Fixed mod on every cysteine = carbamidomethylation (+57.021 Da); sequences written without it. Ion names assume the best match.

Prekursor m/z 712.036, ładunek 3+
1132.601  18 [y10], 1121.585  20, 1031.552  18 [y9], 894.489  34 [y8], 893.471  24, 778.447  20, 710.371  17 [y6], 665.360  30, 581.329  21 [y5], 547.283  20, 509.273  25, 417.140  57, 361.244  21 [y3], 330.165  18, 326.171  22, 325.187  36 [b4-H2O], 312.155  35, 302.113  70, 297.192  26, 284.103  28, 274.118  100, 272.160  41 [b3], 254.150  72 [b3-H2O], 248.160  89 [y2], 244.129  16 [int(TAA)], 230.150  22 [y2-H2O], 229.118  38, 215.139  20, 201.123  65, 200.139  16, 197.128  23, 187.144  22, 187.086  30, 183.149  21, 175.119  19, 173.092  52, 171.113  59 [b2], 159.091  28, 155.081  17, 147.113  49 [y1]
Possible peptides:
1. GLTAATGMDALTHAIEGYITK: 99%
Modified residues: none; Elemental formula: C93H152N24O31S; Calculated mass: 2133.0776 Da; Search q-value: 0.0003; Observed mass: 2133.086 Da; Order taken from the database: G1-L2, A4-L11, A14-I15, G17-Y18

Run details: Protein cleavage by trypsin. Instrument = Q Exactive; fragmentation = HCD.